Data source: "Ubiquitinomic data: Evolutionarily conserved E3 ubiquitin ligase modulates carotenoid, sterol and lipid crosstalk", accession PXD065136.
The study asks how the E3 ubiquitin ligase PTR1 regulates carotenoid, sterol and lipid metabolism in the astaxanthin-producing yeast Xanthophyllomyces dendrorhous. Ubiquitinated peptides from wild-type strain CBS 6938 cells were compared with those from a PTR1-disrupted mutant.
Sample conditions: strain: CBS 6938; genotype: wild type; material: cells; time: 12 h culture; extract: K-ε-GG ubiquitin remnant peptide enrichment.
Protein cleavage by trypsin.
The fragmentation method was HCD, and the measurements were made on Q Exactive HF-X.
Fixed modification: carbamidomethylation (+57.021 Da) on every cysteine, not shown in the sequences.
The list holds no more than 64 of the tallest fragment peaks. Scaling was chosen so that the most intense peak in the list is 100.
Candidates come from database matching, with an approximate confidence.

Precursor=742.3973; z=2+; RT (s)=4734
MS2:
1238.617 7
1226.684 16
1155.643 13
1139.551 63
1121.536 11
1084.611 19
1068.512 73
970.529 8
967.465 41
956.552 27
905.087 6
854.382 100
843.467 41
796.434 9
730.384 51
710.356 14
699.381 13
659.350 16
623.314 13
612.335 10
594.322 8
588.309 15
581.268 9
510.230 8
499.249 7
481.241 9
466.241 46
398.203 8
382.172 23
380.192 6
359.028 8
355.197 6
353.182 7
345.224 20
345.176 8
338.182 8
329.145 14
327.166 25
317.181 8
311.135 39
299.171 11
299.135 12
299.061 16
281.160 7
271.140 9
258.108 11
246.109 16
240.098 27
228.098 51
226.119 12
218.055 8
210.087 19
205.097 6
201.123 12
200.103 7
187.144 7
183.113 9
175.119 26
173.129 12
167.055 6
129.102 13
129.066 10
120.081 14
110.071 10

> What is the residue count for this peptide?
Its length is 15 residues.

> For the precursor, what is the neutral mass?
Using (m/z − 1.00728) × 2, the mass is 1482.780 Da.

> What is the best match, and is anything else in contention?
EQAAQLIAAGADGLR
Estimated confidence: 0.99
Other candidates: none found

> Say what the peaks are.
y8 (730.384); y9 (843.467); b3-H2O (311.135); b2-H2O (240.098); y10 (956.552); y1 (175.119); b4-H2O (382.172); y3 (345.224); y11 (1084.611); y7 (659.350); y13 (1226.684); y6 (588.309); b3 (329.145); y12 (1155.643); b6-H2O (623.314); b2 (258.108); internal QAA (271.140); b5-H2O (510.230); internal AAG (200.103)
Probably mixed in: GSTVATILCDGAYR (2+), giving b3 (246.109); y2 (338.182); b4 (345.176); y4 (466.241); y5 (581.268); y7 (854.382); y8 (967.465); y9 (1068.512); y10 (1139.551); y11 (1238.617)